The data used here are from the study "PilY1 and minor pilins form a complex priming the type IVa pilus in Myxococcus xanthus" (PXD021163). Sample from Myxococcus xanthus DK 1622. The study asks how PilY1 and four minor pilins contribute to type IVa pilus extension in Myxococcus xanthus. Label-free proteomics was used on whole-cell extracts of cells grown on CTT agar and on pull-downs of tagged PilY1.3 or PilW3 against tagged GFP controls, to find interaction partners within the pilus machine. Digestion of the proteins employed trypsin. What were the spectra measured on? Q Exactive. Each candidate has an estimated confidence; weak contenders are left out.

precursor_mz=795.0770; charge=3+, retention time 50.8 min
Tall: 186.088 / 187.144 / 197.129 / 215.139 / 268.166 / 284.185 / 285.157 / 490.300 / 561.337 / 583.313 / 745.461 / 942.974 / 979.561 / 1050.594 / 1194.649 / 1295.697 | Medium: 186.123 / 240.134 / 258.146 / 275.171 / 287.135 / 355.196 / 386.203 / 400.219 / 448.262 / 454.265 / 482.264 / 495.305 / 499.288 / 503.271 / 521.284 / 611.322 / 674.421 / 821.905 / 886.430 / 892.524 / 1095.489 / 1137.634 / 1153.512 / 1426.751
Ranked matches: {"LTANVLEDTMTGSASFALAGTGKK": "confident, 99%"}
Modifications: none
Error: -0.4 ppm
Protein match: AsmA family protein (MXAN_0182, Q1DFV8)
Taxon: Myxococcus xanthus
Order not fixed by the main ion series: L1-T2, A3-N4, D8-T9, G20-K24
Peak annotations: y5 490.300, y6 561.337, y7 674.421, y8 745.461, y9 892.524, y10 979.561, y11 1050.594, y12 1137.634, y13 1194.649, y14 1295.697, y15 1426.751, y17++ 821.905, y18++ 886.430, y19++ 942.974, b2 215.139, b4 400.219, b5 499.288, b2-H2O 197.129, b3-H2O 268.166, b5-NH3 482.264, a2 187.144, int(AN) 186.088, int(GK) 186.123, int(ANV) 285.157, int(TAN) 287.135, int(TANV) 386.203